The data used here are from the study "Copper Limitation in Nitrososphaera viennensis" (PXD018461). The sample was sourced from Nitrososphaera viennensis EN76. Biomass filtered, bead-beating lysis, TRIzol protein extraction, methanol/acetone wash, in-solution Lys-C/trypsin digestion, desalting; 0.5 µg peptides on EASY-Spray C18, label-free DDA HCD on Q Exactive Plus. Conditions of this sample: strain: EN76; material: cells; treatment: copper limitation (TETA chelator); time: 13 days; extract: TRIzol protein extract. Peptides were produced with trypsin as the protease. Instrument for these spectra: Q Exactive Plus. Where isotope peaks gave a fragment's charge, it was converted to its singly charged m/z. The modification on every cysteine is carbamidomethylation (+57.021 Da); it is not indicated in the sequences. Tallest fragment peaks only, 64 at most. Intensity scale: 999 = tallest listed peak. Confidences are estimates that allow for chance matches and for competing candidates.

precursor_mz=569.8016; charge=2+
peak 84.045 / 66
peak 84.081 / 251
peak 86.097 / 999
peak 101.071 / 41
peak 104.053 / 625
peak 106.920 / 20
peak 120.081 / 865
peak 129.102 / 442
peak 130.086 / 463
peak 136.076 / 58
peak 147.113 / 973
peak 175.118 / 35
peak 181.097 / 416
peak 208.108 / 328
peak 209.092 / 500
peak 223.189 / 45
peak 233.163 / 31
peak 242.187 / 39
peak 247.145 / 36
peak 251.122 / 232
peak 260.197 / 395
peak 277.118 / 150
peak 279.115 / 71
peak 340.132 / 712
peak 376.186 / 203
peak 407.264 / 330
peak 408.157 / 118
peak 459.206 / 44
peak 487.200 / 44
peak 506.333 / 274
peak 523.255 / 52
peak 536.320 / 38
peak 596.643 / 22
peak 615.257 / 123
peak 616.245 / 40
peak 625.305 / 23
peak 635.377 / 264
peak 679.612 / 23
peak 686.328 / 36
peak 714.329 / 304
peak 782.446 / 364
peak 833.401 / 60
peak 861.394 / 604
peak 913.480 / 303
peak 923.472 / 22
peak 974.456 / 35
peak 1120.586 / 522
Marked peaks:
* 84.045 = immonium E-18
* 84.081 = immonium K-17
* 86.097 = immonium L/I
* 101.071 = a1
* 104.053 = immonium M
* 120.081 = immonium F
* 129.102 = y1-18
* 130.086 = y1-17
* 147.113 = y1
* 208.108 = b2-18
* 209.092 = b2-17
* 242.187 = y2-18
* 247.145 = int VF
* 251.122 = int MF-28
* 260.197 = y2
* 277.118 = int FE
* 279.115 = int MF
* 340.132 = b3-17
* 376.186 = int FEV
* 407.264 = y3
* 408.157 = int MFE
* 487.200 = b4-17
* 506.333 = y4
* 523.255 = int FEVF
* 615.257 = b5-18
* 616.245 = b5-17
* 635.377 = y5
* 714.329 = b6-18
* 782.446 = y6
* 861.394 = b7-18
* 913.480 = y7
ID: QPMFEVFIK - firm, 99%
Modified residues: none
Formula: C55H83N11O13S
Precursor error: -0.5 ppm
From protein: Uncharacterized protein (NVIE_005330, A0A060HDC1)
Residues: 191-199